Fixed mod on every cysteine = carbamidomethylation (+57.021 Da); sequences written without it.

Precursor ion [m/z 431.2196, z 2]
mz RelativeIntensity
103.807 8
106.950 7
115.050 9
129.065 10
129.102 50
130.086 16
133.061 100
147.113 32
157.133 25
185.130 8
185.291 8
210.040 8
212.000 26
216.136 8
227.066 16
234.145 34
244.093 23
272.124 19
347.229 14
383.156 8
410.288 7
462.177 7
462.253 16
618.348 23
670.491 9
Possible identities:
  DQGVDLSK (prob. 99%)
Monoisotopic mass: 860.4240 Da; Precursor error: +0.8 ppm; Intensity explained: 53%; Backbone bonds with an ion: 5 of 7; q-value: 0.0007; Observed mass: 860.425 Da; Order not fixed by the main ion series: D1-Q2, G3-V4
Marked peaks: y1 147.113, y2 234.145, y3 347.229, y4 462.253, y6 618.348, b2 244.093, y1-H2O 129.102, y1-NH3 130.086, y2-H2O 216.136, b2-NH3 227.066, b4-NH3 383.156, internal GVD 272.124

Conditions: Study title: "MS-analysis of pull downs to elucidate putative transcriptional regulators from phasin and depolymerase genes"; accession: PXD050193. In terms of species, the sample is from Cupriavidus necator H16. Recorded for this sample: strain: Re2058/pCB113 (derived from H16); material: promoter pull-down eluate from crude protein extract; medium: mineral salts medium with canola oil and urea; treatment: promoter DNA pull-down. Protease for the digest: trypsin. These spectra were measured on Q Exactive HF. Charge deconvolution was applied to those fragments whose charge was readable.